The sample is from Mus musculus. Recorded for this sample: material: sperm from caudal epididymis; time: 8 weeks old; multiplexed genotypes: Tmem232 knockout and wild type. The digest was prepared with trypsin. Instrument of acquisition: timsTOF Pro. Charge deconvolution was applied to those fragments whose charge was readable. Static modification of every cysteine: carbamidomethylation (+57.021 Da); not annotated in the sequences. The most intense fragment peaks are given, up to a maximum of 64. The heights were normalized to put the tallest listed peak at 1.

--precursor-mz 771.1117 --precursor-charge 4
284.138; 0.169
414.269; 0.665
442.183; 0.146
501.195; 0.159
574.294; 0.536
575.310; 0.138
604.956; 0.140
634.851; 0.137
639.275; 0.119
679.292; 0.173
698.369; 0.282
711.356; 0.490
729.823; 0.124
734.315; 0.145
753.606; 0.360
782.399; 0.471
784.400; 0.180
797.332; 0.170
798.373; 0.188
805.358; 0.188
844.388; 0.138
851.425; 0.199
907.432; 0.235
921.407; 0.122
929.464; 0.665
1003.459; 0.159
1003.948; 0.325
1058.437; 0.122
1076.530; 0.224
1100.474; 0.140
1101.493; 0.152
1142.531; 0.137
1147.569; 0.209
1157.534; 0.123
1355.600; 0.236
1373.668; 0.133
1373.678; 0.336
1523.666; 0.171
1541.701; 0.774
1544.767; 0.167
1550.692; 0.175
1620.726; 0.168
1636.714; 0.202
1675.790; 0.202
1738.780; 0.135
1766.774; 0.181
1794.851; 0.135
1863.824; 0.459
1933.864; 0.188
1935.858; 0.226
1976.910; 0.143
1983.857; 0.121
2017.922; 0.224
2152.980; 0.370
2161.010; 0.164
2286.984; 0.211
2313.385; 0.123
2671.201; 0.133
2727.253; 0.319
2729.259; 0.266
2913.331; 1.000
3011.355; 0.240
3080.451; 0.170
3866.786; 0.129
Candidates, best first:
#1 APWGCVGHGALYHSQSPEAFFAHCPGIK: fairly high
Calculated mass: 3080.4174 Da
Mass error: +0.1 ppm
Share of listed intensity explained: 40%
Bonds covered: 12 of 27
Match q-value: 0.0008
Protein's organism: Mus musculus
Observed mass: 3080.418 Da
Annotation:
284.138; 0.169 ?
414.269; 0.665 y4
442.183; 0.146 ?
501.195; 0.159 int(PWGC)
574.294; 0.536 y5
575.310; 0.138 ?
604.956; 0.140 y16+++
634.851; 0.137 ?
639.275; 0.119 ?
679.292; 0.173 ?
698.369; 0.282 ?
711.356; 0.490 y6
729.823; 0.124 ?
734.315; 0.145 ?
753.606; 0.360 ?
782.399; 0.471 y7
784.400; 0.180 ?
797.332; 0.170 ?
798.373; 0.188 ?
805.358; 0.188 ?
844.388; 0.138 ?
851.425; 0.199 ?
907.432; 0.235 ?
921.407; 0.122 ?
929.464; 0.665 y8
1003.459; 0.159 b19++
1003.948; 0.325 ?
1058.437; 0.122 ?
1076.530; 0.224 y9
1100.474; 0.140 ?
1101.493; 0.152 ?
1142.531; 0.137 ?
1147.569; 0.209 y10
1157.534; 0.123 ?
1355.600; 0.236 y25-NH3++
1373.668; 0.133 y12
1373.678; 0.336 ?
1523.666; 0.171 ?
1541.701; 0.774 ?
1544.767; 0.167 ?
1550.692; 0.175 ?
1620.726; 0.168 ?
1636.714; 0.202 ?
1675.790; 0.202 y15
1738.780; 0.135 ?
1766.774; 0.181 ?
1794.851; 0.135 y16-H2O
1863.824; 0.459 ?
1933.864; 0.188 ?
1935.858; 0.226 ?
1976.910; 0.143 ?
1983.857; 0.121 ?
2017.922; 0.224 ?
2152.980; 0.370 b20
2161.010; 0.164 ?
2286.984; 0.211 ?
2313.385; 0.123 ?
2671.201; 0.133 ?
2727.253; 0.319 y25
2729.259; 0.266 ?
2913.331; 1.000 y26
3011.355; 0.240 ?
3080.451; 0.170 ?
3866.786; 0.129 ?